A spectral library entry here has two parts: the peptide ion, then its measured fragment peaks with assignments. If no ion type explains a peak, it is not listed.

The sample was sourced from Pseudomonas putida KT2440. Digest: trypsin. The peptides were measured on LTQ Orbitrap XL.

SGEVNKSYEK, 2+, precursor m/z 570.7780
84.08=999 <imm K-NH3>,
102.06=452 <imm E>,
129.10=798 <y1-H2O>,
130.09=318 <y1-NH3>,
145.06=430 <b2>,
147.11=877 <y1>,
274.10=874 <b3>,
498.75=73 <y8^2+>,
526.24=247 <y4>,
527.26=473 <y9^2+>,
654.35=144 <y5>,
768.38=468 <y6>,
867.46=380 <y7>
Probability: 99%

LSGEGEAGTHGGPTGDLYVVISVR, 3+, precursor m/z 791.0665
173.13=345 <a2>,
201.12=375 <b2>,
240.13=78 <b3-H2O>,
361.22=171 <y3>,
474.30=427 <y4>,
573.37=999 <y5>,
672.44=809 <y6>,
712.31=76 <b16^2+>,
785.42=185 <y15^2+>,
835.50=636 <y7>,
899.97=316 <y18^2+>,
993.01=651 <y20^2+>,
1086.03=930 <y22^2+>,
1129.56=851 <y23^2+>,
1432.78=290 <y14>
Probability: 99%